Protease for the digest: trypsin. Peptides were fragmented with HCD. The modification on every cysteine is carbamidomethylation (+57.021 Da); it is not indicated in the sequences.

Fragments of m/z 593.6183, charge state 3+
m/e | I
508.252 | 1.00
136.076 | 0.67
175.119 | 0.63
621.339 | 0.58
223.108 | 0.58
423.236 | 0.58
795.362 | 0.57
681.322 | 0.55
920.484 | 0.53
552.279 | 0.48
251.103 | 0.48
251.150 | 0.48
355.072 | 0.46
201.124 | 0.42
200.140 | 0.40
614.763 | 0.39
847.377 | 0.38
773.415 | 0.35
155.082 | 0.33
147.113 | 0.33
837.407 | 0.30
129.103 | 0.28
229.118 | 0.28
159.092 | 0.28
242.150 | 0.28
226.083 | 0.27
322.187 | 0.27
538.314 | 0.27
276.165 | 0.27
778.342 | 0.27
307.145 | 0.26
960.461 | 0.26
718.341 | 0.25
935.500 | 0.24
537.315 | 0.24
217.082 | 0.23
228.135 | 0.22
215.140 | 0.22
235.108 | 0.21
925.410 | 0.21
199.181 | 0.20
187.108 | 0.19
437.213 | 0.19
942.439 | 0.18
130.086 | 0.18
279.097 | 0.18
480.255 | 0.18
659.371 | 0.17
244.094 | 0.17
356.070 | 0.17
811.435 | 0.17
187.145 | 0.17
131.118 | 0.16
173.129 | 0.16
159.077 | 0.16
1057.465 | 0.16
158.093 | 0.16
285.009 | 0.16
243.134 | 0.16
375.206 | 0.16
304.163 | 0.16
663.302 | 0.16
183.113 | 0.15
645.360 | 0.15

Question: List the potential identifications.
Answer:
1) LHADAITDFNEEFTR (confident, 99%)

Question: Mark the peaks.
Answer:
mz,ion
158.093,y1-NH3
175.119,y1
251.150,b2
276.165,y2
322.187,b3
423.236,y3
437.213,b4
480.255,a5
508.252,b5
552.279,y4
621.339,b6
663.302,y5-H2O
681.322,y5
778.342,y6-NH3
795.362,y6
837.407,b8
925.410,y7-NH3
942.439,y7
1057.465,y8

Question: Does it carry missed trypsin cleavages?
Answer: No missed sites.

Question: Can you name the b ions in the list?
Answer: b2, b3, b4, b5, b6 and b8.